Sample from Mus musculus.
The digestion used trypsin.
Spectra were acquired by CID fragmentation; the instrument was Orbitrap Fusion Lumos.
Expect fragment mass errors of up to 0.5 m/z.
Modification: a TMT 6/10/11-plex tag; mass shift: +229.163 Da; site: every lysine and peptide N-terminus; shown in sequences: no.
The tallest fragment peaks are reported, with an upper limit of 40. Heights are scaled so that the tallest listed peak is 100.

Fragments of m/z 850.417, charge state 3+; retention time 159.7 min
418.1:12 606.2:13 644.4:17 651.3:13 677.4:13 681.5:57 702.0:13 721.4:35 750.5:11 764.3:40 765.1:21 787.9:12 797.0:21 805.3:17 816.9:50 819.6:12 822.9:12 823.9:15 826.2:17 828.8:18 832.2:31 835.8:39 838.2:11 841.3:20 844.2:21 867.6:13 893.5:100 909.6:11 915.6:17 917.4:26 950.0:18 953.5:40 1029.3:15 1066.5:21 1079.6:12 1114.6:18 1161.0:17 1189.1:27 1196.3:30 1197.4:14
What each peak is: 651.3 = y6, 764.3 = y7, 1079.6 = y10, 816.9 = y15^2, 953.5 = y18^2, 1066.5 = y20^2, 418.1 = b2, 644.4 = b4, 917.4 = b7, 835.8 = b14^2, 893.5 = b15^2, 950.0 = b16^2, 1114.6 = b20^2, 765.1 = y7+i
First choice: STPEGSEVGDFLSLDLGGTNFR, carrying a sodium ion in place of a proton (+21.982 Da) at an undetermined site
Confidence in the match: 0.40
Competing matches: none found